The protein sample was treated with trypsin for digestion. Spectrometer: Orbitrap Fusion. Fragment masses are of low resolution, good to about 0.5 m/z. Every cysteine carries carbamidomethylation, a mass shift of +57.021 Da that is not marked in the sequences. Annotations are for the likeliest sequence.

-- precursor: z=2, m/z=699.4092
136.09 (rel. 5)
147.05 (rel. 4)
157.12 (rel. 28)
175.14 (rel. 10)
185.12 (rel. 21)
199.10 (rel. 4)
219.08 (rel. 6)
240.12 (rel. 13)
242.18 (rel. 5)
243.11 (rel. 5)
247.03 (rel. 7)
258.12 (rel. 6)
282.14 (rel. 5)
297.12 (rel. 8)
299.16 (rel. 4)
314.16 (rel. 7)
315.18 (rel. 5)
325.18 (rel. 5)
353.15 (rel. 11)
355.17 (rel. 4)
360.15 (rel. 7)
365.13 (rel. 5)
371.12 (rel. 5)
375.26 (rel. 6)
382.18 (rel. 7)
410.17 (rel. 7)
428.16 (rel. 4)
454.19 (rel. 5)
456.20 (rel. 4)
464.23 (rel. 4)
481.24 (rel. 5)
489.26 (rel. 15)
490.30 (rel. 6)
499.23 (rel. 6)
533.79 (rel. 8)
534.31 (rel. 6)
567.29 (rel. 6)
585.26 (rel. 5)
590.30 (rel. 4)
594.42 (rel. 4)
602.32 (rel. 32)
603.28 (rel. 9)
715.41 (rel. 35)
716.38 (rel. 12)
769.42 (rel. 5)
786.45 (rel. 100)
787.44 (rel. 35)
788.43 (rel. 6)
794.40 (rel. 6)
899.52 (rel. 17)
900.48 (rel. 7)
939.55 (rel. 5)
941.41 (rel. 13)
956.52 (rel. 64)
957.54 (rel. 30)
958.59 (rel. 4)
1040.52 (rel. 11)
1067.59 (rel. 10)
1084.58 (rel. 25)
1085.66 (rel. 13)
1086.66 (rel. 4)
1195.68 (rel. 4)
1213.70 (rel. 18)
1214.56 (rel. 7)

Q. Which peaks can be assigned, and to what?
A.
- 175.14: y1+ +R
- 375.26: y3+ +SI
- 489.26: y4+ +N
- 602.32: y5+ +L
- 715.41: y6+ +L
- 786.45: y7+ +A
- 899.52: y8+ +I
- 956.52: y9+ +G
- 1084.58: y10+ +Q
- 1213.70: y11+ +E
- 185.12: b2+ +AL
- 314.16: b3+ +E
- 499.23: b5+ +QG
- 585.26: y5-NH3+
- 769.42: y7-NH3+
- 939.55: y9-NH3+
- 1067.59: y10-NH3+
- 297.12: b3-NH3+
- 481.24: b5-H2O+
- 594.42: b6-H2O+
- 157.12: a2+ or y1-H2O+
- 490.30: y4+ isotope
- 603.28: y5+ isotope
- 716.38: y6+ isotope
- 787.44: y7+ isotope
- 900.48: y8+ isotope
- 957.54: y9+ isotope
- 1085.66: y10+ isotope
- 1214.56: y11+ isotope

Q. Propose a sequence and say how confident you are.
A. ALEQGIALLNSIR, probability 99%

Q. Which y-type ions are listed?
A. y1, y3, y4, y5, y6, y7, y8, y9, y10 and y11.

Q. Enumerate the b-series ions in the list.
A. b2, b3 and b5.

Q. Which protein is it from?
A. Methionine synthase (Tery_2520, Q111U8), residues 13 to 25.